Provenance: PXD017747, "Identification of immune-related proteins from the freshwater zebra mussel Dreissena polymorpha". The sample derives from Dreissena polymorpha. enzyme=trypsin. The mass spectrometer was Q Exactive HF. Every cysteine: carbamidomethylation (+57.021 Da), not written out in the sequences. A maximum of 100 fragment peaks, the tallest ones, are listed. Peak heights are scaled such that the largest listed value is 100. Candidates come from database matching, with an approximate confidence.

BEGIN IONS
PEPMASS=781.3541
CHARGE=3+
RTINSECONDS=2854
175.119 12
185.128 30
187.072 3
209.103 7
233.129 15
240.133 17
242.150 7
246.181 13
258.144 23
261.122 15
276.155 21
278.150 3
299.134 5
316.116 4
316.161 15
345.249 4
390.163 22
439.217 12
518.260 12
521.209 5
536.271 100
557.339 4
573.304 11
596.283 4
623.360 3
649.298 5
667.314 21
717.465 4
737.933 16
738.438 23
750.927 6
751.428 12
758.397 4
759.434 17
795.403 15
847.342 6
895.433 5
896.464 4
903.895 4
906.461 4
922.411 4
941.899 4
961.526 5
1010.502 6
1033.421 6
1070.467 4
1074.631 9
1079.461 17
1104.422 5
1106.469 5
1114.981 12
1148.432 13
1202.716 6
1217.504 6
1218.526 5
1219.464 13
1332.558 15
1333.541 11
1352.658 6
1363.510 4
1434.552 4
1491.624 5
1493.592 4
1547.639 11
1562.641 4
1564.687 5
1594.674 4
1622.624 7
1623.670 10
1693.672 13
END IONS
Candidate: LAGEEWREMDDSQKMPYEK (0.99)
Modifications: none | Monoisotopic mass: 2341.0355 Da | Matched intensity: 53% | Cleavages seen: 10 of 18 | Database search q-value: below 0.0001 | Measured neutral mass: 2341.040 Da | Order taken from the database: E4-D10, S12-Q13, E18-K19
Explained peaks: 536.271 y4; 185.128 b2; 258.144 y2-H2O; 390.163 int PYE; 667.314 y5; 276.155 y2; 1079.461 y17++; 233.129 int PY-CO; 795.403 y6; 1332.558 b11; 261.122 int PY; 518.260 y4-H2O; 1114.981 y18++; 439.217 y3; 1547.639 b13; 242.150 b3; 1010.502 y8; 1217.504 b10; 649.298 y5-H2O; 1106.469 y18-NH3++; 521.209 int MPYE; 316.116 int GEE; 1070.467 y17-H2O++; 903.895 b15++; 187.072 int GE